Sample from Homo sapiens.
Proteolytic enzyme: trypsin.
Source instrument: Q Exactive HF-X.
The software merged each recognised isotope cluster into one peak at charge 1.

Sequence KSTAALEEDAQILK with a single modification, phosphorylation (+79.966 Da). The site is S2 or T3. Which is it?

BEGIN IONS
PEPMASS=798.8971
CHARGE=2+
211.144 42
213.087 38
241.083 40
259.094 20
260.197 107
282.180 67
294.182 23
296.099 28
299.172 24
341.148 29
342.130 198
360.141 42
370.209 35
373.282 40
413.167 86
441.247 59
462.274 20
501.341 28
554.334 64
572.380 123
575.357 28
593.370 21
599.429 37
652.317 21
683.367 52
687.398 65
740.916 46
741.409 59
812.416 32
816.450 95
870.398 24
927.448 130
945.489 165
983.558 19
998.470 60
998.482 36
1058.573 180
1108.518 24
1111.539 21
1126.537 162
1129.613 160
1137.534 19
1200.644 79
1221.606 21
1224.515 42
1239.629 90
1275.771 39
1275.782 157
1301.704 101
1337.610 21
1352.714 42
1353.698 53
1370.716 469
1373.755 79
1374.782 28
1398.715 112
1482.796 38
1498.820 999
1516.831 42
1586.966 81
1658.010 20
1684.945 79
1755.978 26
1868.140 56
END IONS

Putting the modification on S2 matches b(2)+ at 296.099 and y(12)+ at 1301.704; putting it on T3 does not. The site turns out to be S2: KS[+79.9663]TAALEEDAQILK.

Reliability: good, 95%
Assigned peaks:
241.083 → int(EE-H2O)
259.094 → int(EE)
260.197 → y(2)+
296.099 → b(2)+
299.172 → b(3)-H3PO4+
370.209 → b(4)-H3PO4+
373.282 → y(3)+
441.247 → b(5)-H3PO4+
501.341 → y(4)+
554.334 → b(6)-H3PO4+
572.380 → y(5)+
652.317 → b(6)+
683.367 → b(7)-H3PO4+
687.398 → y(6)+
812.416 → b(8)-H3PO4+
816.450 → y(7)+
927.448 → b(9)-H3PO4+
945.489 → y(8)+
998.482 → b(10)-H3PO4+
1058.573 → y(9)+
1126.537 → b(11)-H3PO4+
1129.613 → y(10)+
1200.644 → y(11)+
1224.515 → b(11)+
1239.629 → b(12)-H3PO4+
1301.704 → y(12)+
1337.610 → b(12)+
1352.714 → b(13)-H3PO4+
1370.716 → y(13)-H3PO4+